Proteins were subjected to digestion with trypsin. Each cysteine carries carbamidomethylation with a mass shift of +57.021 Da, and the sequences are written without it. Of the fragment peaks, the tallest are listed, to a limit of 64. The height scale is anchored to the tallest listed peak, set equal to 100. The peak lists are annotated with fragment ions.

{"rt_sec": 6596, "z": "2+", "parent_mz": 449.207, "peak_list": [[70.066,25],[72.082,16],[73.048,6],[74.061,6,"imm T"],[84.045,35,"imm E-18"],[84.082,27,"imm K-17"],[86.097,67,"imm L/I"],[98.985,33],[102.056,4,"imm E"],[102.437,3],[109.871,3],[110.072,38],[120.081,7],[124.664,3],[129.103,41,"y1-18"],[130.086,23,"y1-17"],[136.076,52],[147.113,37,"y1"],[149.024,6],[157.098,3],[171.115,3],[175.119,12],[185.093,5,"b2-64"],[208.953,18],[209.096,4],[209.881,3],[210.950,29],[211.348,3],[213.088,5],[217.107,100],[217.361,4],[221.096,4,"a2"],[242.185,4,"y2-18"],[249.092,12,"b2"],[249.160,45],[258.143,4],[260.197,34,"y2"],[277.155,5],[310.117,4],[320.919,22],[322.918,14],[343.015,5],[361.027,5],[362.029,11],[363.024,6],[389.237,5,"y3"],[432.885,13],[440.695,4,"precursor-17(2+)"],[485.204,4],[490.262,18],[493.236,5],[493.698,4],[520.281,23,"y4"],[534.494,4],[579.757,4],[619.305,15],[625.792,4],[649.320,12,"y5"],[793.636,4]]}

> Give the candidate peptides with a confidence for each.
1. M[+15.9949]TEMELK, probability 99%